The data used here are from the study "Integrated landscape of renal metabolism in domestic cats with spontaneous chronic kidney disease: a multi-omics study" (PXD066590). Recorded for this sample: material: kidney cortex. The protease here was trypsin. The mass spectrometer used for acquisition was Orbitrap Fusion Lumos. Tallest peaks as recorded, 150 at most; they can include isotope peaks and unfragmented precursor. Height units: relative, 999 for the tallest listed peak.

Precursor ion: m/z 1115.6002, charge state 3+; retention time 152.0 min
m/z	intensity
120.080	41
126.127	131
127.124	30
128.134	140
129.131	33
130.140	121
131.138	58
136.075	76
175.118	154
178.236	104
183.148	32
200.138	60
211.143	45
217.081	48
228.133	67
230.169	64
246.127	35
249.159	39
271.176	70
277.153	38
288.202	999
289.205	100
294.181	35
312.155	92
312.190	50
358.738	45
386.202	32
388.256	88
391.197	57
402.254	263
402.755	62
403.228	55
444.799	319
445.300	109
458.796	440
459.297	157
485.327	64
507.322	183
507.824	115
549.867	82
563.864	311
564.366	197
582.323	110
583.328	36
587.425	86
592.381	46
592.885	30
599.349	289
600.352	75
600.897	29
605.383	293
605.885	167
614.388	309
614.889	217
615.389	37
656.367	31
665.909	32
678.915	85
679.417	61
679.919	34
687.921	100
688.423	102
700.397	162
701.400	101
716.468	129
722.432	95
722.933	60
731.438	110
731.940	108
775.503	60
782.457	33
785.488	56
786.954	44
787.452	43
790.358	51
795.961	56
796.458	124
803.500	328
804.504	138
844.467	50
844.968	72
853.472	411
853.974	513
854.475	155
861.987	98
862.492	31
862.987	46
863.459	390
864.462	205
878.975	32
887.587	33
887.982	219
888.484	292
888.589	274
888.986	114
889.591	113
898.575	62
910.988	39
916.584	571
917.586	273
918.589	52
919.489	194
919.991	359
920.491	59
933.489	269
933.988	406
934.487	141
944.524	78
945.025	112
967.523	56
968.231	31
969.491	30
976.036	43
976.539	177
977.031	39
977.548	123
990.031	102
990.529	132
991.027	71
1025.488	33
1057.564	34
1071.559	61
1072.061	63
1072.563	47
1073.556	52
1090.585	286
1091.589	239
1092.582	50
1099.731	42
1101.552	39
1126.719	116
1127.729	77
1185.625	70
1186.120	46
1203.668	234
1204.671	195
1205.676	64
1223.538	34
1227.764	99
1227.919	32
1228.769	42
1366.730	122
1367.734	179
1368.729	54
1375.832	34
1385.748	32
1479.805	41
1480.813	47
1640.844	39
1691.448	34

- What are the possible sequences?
  [TMT6plex]-K[TMT6plex]ESIPLTFSEDC[Carbamidomethyl]LYLNIYTPVDLR
P(correct): 0.99

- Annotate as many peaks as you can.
  175.118 [y1]; 288.202 [y2]; 403.228 [y3]; 599.349 [y5]; 700.397 [y6]; 863.459 [y7]; 976.539 [y8]; 1090.585 [y9]; 1203.668 [y10]; 1366.730 [y11]; 1479.805 [y12]; 587.425 [b1]; 716.468 [b2]; 358.738 [b2^2]; 803.500 [b3]; 402.254 [b3^2]; 916.584 [b4]; 458.796 [b4^2]; 507.322 [b5^2]; 1126.719 [b6]; 563.864 [b6^2]; 1227.764 [b7]; 614.388 [b7^2]; 687.921 [b8^2]; 731.438 [b9^2]; 795.961 [b10^2]; 853.472 [b11^2]; 933.489 [b12^2]; 990.031 [b13^2]; 1071.559 [b14^2]; 271.176 [y2-NH3]; 386.202 [y3-NH3]; 582.323 [y5-NH3]; 1073.556 [y9-NH3]; 785.488 [b3-H2O]; 898.575 [b4-H2O]; 605.383 [b7-H2O^2]; 678.915 [b8-H2O^2]; 722.432 [b9-H2O^2]; 786.954 [b10-H2O^2]; 844.467 [b11-H2O^2]; 775.503 [a3]; 888.589 [a4]; 183.148 [int. IP-CO]; 200.138 [int. LN-CO]; 211.143 [int. IP]; 217.081 [int. ES]; 228.133 [int. LN]; 249.159 [int. LY-CO]; 277.153 [int. LY]; 294.181 [int. PLT-H2O]; 312.155 [int. PVD]; 312.190 [int. PLT]; 391.197 [int. YLN]; 120.080 [imm(F)]; 136.075 [imm(Y)]; 230.169 [tag ion]; 126.127 [tag reporter]; 127.124 [tag reporter]; 128.134 [tag reporter]; 129.131 [tag reporter]; 130.140 [tag reporter]; 131.138 [tag reporter]; 289.205 [y2 M+1]; 402.755 [b3^2 M+1]; 459.297 [b4^2 M+1]; 507.824 [b5^2 M+1]; 564.366 [b6^2 M+1]; 583.328 [y5-NH3 M+1]; 600.352 [y5 M+1]; 605.885 [b7-H2O^2 M+1]; 614.889 [b7^2 M+1]; 615.389 [b7^2 M+2]; 679.417 [b8-H2O^2 M+1]; 679.919 [b8-H2O^2 M+2]; 688.423 [b8^2 M+1]; 701.400 [y6 M+1]; 722.933 [b9-H2O^2 M+1]; 731.940 [b9^2 M+1]; 787.452 [b10-H2O^2 M+1]; 804.504 [b3 M+1]; 844.968 [b11-H2O^2 M+1]; 853.974 [b11^2 M+1]; 854.475 [b11^2 M+2]; 864.462 [y7 M+1]; 889.591 [a4 M+1]; 917.586 [b4 M+1]; 918.589 [b4 M+2]; 933.988 [b12^2 M+1]; 934.487 [b12^2 M+2]; 977.548 [y8 M+1]; 990.529 [b13^2 M+1]; 991.027 [b13^2 M+2]; 1072.061 [b14^2 M+1]; 1072.563 [b14^2 M+2]; 1091.589 [y9 M+1]; 1127.729 [b6 M+1]; 1204.671 [y10 M+1]; 1205.676 [y10 M+2]; 1228.769 [b7 M+1]; 1367.734 [y11 M+1]; 1368.729 [y11 M+2]; 1480.813 [y12 M+1]

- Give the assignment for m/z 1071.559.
  The signal at m/z 1071.559 corresponds to b14^2, namely the first 14 residues (KESIPLTFSEDCLY), charge 2+.